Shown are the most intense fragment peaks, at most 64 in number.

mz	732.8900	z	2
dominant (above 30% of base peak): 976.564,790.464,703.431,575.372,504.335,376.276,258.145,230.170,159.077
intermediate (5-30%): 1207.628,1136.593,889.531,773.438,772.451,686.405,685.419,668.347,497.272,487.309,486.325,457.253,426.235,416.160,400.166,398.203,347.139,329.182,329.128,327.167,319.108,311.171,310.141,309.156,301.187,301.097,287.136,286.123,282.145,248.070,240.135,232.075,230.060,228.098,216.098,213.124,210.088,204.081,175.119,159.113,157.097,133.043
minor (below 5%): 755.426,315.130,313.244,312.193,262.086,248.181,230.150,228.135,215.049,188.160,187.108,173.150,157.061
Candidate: TGVAC[+57.0215]SVSQAQK[+229.1629] (0.99)
Theoretical neutral mass: 1463.7605 Da
Share of listed intensity explained: 82%
Backbone bonds with an ion: 10 of 11
Neutral mass: 1463.765 Da
Fragment assignments:
imm(C(cam)) 133.043
int. GV 157.097
b2 159.077
int. SV-CO 159.113
int. SV 187.108
int. AC[+57.0215]-CO 204.081
int. SQ 216.098
int. GVA 228.135
int. C[+57.0215]S-H2O 230.060
a3 230.150
cleaved tag 230.170
int. AC[+57.0215] 232.075
b3-H2O 240.135
int. C[+57.0215]S 248.070
b3 258.145
int. SQA 287.136
int. AC[+57.0215]S-H2O 301.097
a4 301.187
b4-H2O 311.171
int. AC[+57.0215]S 319.108
int. C[+57.0215]SV-H2O 329.128
b4 329.182
int. C[+57.0215]SV 347.139
y1 376.276
y2-H2O 486.325
y2-NH3 487.309
y2 504.335
y3 575.372
y4-H2O 685.419
y4-NH3 686.405
y4 703.431
y5-H2O 772.451
y5-NH3 773.438
y5 790.464
y6 889.531
y7 976.564
y8 1136.593
y9 1207.628

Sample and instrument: The biological material was derived from Mus musculus. The sample: material: spinal cord, Triton X-100 insoluble fraction; extract: 0.5% Triton X-100 insoluble fraction. The sample was digested using trypsin. Measured on Orbitrap Fusion Lumos.